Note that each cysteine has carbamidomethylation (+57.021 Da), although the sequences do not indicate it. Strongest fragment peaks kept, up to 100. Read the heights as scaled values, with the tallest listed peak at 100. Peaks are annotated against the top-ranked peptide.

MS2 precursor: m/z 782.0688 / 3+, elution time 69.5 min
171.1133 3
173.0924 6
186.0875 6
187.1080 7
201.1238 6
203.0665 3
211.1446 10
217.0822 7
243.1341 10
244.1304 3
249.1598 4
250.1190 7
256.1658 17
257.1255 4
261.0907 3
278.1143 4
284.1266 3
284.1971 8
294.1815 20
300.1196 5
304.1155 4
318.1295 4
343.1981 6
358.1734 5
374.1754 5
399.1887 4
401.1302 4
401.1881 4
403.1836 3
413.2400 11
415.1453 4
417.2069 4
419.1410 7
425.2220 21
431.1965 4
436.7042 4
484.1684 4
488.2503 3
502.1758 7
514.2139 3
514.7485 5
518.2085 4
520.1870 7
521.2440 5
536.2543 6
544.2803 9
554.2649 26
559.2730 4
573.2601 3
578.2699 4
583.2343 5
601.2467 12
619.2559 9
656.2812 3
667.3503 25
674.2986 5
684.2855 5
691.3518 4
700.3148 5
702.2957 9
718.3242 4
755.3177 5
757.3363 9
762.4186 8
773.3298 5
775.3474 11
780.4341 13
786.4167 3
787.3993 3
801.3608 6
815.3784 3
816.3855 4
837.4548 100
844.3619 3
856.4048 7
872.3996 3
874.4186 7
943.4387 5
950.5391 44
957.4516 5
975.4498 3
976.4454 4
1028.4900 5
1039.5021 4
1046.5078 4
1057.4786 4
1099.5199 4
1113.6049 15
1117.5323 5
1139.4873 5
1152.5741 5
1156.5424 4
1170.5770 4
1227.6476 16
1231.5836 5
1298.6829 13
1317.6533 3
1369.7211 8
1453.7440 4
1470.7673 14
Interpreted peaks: internal-LG = 171.1133 | internal-TA = 173.0924 | internal-AN = 186.0875 | internal-VS = 187.1080 | internal-TV = 201.1238 | internal-SD = 203.0665 | internal-DT = 217.0822 | internal-IE = 243.1341 | internal-TAA = 244.1304 | internal-NY-CO = 250.1190 | b3 = 256.1658 | internal-AAN = 257.1255 | internal-EM = 261.0907 | internal-NY = 278.1143 | internal-LGL = 284.1971 | y2 = 294.1815 | internal-TDT-H2O = 300.1196 | internal-SDT = 304.1155 | internal-TDT = 318.1295 | b4 = 343.1981 | internal-TAAN = 358.1734 | internal-IEM = 374.1754 | internal-VSDT = 403.1836 | internal-GLIE = 413.2400 | internal-SDTD = 419.1410 | y3 = 425.2220 | internal-IEMF = 521.2440 | y4-H2O = 536.2543 | y4 = 554.2649 | b6 = 559.2730 | y5 = 667.3503 | b7 = 674.2986 | b8-H2O = 757.3363 | y6-H2O = 762.4186 | b8 = 775.3474 | y6 = 780.4341 | y7 = 837.4548 | b9-H2O = 856.4048 | b9 = 874.4186 | y8 = 950.5391 | b10-H2O = 957.4516 | b11-H2O = 1028.4900 | b11 = 1046.5078 | b12-H2O = 1099.5199 | y9 = 1113.6049 | b12 = 1117.5323 | y10 = 1227.6476 | b13 = 1231.5836 | y11 = 1298.6829 | y12 = 1369.7211 | y13-NH3 = 1453.7440 | y13 = 1470.7673
Peptide: GVVSDTDTVTAANYLGLIEMFK
Confidence in the match: firm
Other candidates: -
Calculated mass: 2343.1668 Da
Mass error: +7.6 ppm
Intensity explained: 71%
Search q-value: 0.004
Measured neutral mass: 2343.185 Da
Residues the ladder does not order: G1-V3, D5-T6, F21-K22

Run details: Proteins were cut into peptides with trypsin. Source instrument: Q Exactive.